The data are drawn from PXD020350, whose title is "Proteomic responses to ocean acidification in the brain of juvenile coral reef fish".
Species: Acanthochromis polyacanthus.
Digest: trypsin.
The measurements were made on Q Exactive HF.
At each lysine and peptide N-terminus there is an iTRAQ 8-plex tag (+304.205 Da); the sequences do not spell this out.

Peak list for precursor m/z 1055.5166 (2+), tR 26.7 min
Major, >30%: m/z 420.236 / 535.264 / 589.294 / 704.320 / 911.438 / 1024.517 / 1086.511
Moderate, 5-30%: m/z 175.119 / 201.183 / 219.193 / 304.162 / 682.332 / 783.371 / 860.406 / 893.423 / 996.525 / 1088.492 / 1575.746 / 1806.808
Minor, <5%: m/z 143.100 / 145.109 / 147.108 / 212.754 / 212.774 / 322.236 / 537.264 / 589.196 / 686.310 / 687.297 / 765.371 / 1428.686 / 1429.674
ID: DDFTQIPEGVN[+0.9840]GVEER [99%]
Mods: deamidation on N11
Calculated monoisotopic mass: 2109.0169 Da
Precursor error: +0.8 ppm
Bond coverage: 11 of 15
Species: Acanthochromis polyacanthus
Order not fixed by the main ion series: P7-E8, G9-V10, G12-E14
Peak labels:
m/z 175.119: y1
m/z 304.162: y2
m/z 589.294: y5
m/z 704.320: y6
m/z 860.406: y8
m/z 1086.511: y10
m/z 1428.686: y13
m/z 1575.746: y14
m/z 420.236: b1
m/z 535.264: b2
m/z 682.332: b3
m/z 783.371: b4
m/z 911.438: b5
m/z 1024.517: b6
m/z 686.310: y6-H2O
m/z 687.297: y6-NH3
m/z 765.371: b4-H2O
m/z 893.423: b5-H2O
m/z 996.525: a6